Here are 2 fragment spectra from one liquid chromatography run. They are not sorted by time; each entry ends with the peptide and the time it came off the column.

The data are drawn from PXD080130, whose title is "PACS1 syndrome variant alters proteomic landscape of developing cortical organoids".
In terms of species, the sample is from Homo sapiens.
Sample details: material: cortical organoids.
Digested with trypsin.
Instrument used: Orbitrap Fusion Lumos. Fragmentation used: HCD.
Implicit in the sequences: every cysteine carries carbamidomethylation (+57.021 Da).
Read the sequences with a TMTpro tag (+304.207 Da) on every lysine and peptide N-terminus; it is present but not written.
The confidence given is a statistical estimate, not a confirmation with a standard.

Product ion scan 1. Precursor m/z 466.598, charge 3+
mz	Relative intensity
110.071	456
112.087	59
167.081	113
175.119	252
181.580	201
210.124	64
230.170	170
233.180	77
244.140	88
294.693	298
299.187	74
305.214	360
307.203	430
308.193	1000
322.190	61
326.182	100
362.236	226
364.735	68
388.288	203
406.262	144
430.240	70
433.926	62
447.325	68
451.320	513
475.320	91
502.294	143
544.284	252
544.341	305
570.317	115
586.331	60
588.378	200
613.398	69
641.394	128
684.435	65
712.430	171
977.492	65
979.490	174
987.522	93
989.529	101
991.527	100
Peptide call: GIS[Phospho]PAHK - 99%
Labelled peaks: {"y1": 451.320, "imm H": 110.071, "intact tag": 305.214, "b3-H3PO4": 544.341, "y2 2+": 294.693, "b1": 362.236, "y2": 588.378, "b5-H3PO4": 712.430, "b4-H3PO4": 641.394, "b2": 475.320, "a2": 447.325}
Eluted at 46.6 min

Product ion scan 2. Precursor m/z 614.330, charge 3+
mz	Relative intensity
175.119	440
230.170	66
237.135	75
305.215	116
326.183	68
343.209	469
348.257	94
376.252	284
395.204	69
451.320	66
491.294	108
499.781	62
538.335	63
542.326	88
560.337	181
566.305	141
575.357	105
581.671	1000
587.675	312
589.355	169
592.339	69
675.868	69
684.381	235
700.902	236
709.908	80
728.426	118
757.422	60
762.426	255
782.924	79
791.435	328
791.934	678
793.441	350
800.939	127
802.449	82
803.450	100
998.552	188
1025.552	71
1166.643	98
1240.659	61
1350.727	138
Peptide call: APSPAPRPVPGS[Phospho]PAR - 99%
Labelled peaks: {"precursor-H3PO4 3+": 581.671, "y3": 343.209, "y1": 175.119, "b1": 376.252, "y8-H3PO4": 762.426, "b12-H3PO4 2+": 700.902, "y14-H3PO4 2+": 684.381, "b3": 560.337, "b9 2+": 589.355, "y6-H3PO4": 566.305, "b5": 728.426, "intact tag": 305.215, "b7 2+": 491.294, "a1": 348.257, "b3-H2O": 542.326, "y12-H3PO4 2+": 592.339, "y3-NH3": 326.183}
Eluted at 48.0 min